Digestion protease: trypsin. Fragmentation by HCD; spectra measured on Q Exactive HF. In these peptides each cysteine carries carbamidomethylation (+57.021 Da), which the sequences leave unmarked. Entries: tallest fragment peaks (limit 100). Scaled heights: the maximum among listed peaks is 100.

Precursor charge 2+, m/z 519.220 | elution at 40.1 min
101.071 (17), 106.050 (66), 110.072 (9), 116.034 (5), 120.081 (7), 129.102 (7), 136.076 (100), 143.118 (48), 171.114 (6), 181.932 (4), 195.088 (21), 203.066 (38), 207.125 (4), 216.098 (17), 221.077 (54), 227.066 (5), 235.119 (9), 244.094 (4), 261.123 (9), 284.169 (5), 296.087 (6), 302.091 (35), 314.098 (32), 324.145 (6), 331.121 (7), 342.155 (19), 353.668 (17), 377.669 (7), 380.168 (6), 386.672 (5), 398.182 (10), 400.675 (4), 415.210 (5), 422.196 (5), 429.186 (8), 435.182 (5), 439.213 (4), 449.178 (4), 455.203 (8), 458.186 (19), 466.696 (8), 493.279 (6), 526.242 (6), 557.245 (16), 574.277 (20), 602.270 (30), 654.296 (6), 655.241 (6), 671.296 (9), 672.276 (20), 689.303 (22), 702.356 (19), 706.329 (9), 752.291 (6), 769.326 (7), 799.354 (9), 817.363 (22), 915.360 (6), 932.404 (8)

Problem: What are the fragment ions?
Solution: {"106.050": "y1", "221.077": "y2", "261.123": "b2", "398.182": "b3", "455.203": "b4", "602.270": "b5", "689.303": "b6", "817.363": "b7", "466.696": "b8^2", "203.066": "y2-H2O", "331.121": "y3-H2O", "380.168": "b3-H2O", "671.296": "b6-H2O", "799.354": "b7-H2O", "400.675": "b7-NH3^2", "915.360": "b8-NH3", "458.186": "b8-NH3^2", "574.277": "a5", "195.088": "int HG", "207.125": "int PH-CO", "216.098": "int SQ", "235.119": "int PH", "244.094": "int QD", "342.155": "int HGF", "429.186": "int HGFS", "526.242": "int PHGFS", "654.296": "int PHGFSQ", "101.071": "imm Q", "110.072": "imm H", "120.081": "imm F", "136.076": "imm Y"}

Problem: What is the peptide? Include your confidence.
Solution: YPHGFSQDS - confident

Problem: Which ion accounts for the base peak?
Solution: The ion at m/z 136.076 is imm Y, corresponding to the immonium ion of tyrosine.